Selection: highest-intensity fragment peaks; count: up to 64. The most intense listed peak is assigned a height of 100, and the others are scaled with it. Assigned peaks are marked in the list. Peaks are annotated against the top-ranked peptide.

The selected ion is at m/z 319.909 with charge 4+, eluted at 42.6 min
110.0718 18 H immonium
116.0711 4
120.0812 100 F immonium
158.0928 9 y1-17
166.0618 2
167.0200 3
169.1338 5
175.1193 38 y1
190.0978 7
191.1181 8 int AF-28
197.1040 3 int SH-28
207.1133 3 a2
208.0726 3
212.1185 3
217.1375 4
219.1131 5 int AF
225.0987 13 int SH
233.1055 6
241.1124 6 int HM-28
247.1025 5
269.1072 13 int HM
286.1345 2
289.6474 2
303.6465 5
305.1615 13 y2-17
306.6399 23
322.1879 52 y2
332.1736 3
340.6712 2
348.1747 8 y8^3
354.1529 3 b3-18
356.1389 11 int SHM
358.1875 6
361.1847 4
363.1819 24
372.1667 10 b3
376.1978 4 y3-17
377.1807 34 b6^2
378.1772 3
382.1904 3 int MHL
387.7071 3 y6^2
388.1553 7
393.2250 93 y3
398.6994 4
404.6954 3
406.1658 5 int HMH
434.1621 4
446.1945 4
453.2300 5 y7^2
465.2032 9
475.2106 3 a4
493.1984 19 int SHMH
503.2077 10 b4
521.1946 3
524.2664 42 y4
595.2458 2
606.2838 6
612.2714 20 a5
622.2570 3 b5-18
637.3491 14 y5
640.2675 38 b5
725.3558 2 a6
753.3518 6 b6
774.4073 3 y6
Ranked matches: {"FSHMHLMAFR": "99%"}
Modified residues: none; Formula: C58H85N17O12S2; Theoretical neutral mass: 1275.6005 Da; Intensity explained: 80%; Bond coverage: 8 of 9; Source protein: S-adenosylmethionine sensor upstream of mTORC1 (SAMTOR, Q1RMZ1); Location: 310-319; Precursor neutral mass: 1275.607 Da

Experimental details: The sample was prepared from Homo sapiens. Digestion protease: trypsin. For these spectra the fragmentation method was HCD.